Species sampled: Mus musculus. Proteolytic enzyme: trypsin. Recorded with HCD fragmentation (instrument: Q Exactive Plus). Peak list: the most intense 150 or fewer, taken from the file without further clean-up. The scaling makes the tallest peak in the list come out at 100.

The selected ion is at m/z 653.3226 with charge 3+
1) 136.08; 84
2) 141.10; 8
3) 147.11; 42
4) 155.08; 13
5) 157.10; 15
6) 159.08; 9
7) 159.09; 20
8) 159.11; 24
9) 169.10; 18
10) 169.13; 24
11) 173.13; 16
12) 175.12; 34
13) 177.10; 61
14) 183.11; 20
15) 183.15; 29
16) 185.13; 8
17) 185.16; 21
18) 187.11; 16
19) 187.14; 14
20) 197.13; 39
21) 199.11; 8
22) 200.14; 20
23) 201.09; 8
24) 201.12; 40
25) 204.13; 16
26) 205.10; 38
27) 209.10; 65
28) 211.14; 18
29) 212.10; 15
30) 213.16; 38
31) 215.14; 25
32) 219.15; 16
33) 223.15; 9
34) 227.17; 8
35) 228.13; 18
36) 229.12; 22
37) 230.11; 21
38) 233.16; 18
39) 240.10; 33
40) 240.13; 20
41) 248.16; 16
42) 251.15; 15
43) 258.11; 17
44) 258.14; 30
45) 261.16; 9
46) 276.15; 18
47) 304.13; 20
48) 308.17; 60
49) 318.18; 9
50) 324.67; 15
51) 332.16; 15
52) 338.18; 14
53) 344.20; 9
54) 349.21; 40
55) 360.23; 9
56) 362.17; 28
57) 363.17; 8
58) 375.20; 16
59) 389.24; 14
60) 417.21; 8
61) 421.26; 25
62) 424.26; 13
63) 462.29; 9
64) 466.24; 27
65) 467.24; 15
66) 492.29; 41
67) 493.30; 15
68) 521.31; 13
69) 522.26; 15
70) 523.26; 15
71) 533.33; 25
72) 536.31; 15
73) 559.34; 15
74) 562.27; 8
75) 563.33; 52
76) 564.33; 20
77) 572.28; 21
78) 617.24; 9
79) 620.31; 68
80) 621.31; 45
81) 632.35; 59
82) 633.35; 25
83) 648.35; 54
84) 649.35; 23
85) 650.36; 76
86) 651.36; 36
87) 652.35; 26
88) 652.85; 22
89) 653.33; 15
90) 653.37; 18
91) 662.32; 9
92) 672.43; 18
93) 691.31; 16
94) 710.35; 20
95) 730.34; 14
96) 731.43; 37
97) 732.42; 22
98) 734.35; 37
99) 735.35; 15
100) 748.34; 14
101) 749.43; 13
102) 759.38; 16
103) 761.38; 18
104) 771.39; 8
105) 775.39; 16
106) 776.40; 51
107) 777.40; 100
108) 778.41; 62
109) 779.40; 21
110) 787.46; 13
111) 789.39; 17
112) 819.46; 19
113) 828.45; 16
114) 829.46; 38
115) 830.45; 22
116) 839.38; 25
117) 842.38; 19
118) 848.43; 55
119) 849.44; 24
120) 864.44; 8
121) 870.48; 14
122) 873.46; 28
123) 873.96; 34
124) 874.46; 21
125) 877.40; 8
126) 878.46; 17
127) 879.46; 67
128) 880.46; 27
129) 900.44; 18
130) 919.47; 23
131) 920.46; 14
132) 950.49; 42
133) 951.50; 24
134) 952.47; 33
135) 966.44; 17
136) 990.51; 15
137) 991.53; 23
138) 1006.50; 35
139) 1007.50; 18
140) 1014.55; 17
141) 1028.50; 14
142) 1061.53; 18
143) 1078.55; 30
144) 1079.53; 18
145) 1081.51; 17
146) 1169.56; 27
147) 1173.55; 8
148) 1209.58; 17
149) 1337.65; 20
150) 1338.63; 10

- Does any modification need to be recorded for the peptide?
  Yes, namely oxidation on M6.

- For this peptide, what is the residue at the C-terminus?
  K, lysine.

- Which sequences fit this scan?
  GFLGVM(ox)PAYSAAEDALTTK (99%)

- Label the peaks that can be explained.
  136.08,imm. Y
147.11,y(1)
177.10,a(2)
205.10,b(2)
212.10,internal SAA-H2O
230.11,internal SAA
248.16,y(2)
304.13,internal GVM(ox)
318.18,b(3)
324.67,y(6)++
332.16,internal PAY
349.21,y(3)
375.20,b(4)
417.21,internal LGVM(ox)
462.29,y(4)
533.33,y(5)
621.31,b(6)
648.35,y(6)
759.38,y(7)-H2O
771.39,b(8)-H2O
777.40,y(7)
778.41,y(7) iso1
789.39,b(8)
848.43,y(8)
849.44,y(8) iso1
919.47,y(9)
952.47,b(9)
1006.50,y(10)
1007.50,y(10) iso1
1169.56,y(11)
1337.65,y(13)

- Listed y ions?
  y1, y2, y3, y4, y5, y6, y7, y8, y9, y10, y11 and y13.

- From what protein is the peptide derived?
  Ketimine reductase mu-crystallin (Crym, O54983), residues 57 to 75.

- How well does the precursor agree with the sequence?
  The computed m/z is 653.3240; the error is therefore -2.2 ppm.